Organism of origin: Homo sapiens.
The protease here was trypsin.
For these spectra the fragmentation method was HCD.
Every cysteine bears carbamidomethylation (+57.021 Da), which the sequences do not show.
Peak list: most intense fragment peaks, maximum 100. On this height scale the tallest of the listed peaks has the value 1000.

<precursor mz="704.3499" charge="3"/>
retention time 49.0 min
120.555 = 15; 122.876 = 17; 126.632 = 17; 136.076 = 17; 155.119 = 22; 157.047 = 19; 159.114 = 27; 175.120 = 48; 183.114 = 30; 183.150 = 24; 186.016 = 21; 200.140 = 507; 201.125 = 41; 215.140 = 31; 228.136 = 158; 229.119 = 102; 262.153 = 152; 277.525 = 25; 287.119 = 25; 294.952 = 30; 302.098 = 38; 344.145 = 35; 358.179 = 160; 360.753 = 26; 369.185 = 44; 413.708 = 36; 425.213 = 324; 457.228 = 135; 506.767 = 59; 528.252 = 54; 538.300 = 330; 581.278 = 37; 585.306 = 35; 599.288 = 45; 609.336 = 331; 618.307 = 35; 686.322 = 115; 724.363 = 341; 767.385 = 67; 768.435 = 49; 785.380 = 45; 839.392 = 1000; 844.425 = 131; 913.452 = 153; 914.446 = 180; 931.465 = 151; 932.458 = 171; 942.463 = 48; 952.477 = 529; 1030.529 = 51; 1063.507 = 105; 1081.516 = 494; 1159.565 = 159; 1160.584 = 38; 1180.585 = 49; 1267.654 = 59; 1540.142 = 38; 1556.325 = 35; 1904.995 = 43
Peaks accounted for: 175.12 y1 +R, 262.15 y2 +S, 425.21 y3 +Y, 538.30 y4 +L, 609.34 y5 +A, 724.36 y6 +D, 839.39 y7 +D, 952.48 y8 +I, 1081.52 y9 +E, 1180.59 y10 +V, 942.46 y17++, 228.14 b2 +NL, 585.31 b5 +PIM[Oxidation], 844.43 b8 +STA, 931.47 b9 +S, 1030.53 b10 +V, 1159.57 b11 +E, 1063.51 y9-H2O, 913.45 b9-H2O, 914.45 b9-NH3, 200.14 a2, 201.13 internal-VE-CO, 229.12 internal-VE, 302.10 internal-DDA, 344.15 internal-IDD, 358.18 internal-PIM[Oxidation], 457.23 internal-VEID, 136.08 Imm-Y
Shortlist:
#1 NLPIM[Oxidation]STASVEIDDALYSR, 0.99
Modifications: oxidation on M5
Error: +1.2 ppm
Intensity explained: 82%
Protein: Ubiquitin-like modifier-activating enzyme 6 (UBA6, A0AVT1)
Protein positions: 28-46
Organism: Homo sapiens
Observed mass: 2110.028 Da
Order taken from the database: N1-L2, P3-M5, S6-A8